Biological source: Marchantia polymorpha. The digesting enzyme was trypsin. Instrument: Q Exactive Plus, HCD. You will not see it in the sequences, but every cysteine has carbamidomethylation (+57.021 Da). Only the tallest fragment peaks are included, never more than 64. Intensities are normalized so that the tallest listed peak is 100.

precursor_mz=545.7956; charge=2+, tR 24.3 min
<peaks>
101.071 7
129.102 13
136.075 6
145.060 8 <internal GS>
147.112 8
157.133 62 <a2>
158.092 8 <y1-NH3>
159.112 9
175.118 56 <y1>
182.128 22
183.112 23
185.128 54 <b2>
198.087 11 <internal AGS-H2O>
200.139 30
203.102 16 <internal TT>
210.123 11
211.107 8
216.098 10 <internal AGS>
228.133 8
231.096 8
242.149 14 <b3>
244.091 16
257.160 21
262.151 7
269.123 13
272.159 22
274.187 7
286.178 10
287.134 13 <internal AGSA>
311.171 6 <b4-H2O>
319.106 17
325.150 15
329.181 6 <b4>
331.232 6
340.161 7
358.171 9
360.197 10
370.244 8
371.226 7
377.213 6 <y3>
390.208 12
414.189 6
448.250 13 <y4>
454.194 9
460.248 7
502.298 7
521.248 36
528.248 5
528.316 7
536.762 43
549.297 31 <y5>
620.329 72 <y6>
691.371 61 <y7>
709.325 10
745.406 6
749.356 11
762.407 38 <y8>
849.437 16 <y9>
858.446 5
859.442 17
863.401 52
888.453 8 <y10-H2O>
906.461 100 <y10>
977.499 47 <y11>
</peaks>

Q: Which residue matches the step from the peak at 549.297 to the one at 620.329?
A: Between the peaks lies a gap of 71.032, matching alanine (A), for which the residue mass is 71.037.

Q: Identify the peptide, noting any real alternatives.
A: IAGSAAATATTR (confidence 0.99)
Probably co-isolated: QVNEVMQSR (2+), giving 228.133 [b2], 262.151 [y2], 390.208 [y3], 521.248 [y4], 749.356 [y6], 863.401 [y7]